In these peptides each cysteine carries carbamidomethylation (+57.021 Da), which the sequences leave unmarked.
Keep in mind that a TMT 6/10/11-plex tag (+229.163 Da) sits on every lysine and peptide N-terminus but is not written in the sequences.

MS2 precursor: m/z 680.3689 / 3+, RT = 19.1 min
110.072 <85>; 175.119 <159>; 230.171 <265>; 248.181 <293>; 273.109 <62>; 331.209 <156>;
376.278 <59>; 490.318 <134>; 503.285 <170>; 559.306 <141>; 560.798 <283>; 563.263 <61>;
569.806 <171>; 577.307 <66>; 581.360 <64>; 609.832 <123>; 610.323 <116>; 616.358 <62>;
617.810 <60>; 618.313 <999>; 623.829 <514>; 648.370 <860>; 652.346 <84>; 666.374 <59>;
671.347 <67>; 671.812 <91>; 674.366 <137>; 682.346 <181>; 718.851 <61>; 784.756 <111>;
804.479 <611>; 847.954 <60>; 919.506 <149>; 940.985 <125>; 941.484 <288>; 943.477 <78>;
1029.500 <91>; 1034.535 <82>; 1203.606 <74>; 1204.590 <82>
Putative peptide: DSTKDDN(deam)SNLGGK
Estimated confidence: 98%
Chemical formula: C76[13C]12H146N19[15N]3O32
Calculated monoisotopic mass: 2038.0787 Da
Explained intensity: 41%
Bond coverage: 7 of 12
Source protein: Secretogranin-3 (Scg3, P47868)
Protein positions: 388-400
Taxon: Rattus norvegicus
Neutral mass: 2038.085 Da
Assigned peaks:
| m/z | ion |
|---|---|
| 230.171 | intact tag |
| 376.278 | y1 |
| 490.318 | y3 |
| 503.285 | b5 2+ |
| 560.798 | b6 2+ |
| 618.313 | b7 2+ |
| 674.366 | precursor-H2O 3+ |
| 718.851 | b9 2+ |
| 804.479 | y6 |
| 847.954 | y12 2+ |
| 919.506 | y7 |
| 1034.535 | y8 |

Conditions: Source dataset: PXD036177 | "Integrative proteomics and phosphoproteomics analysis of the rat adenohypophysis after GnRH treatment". The sample originates from Rattus norvegicus. Conditions of this sample: material: adenohypophysis; multiplexed conditions: negative control and GnRH (gonadorelin) treated. Peptides were generated by digestion with trypsin. Instrument: Q Exactive HF; fragmentation: HCD.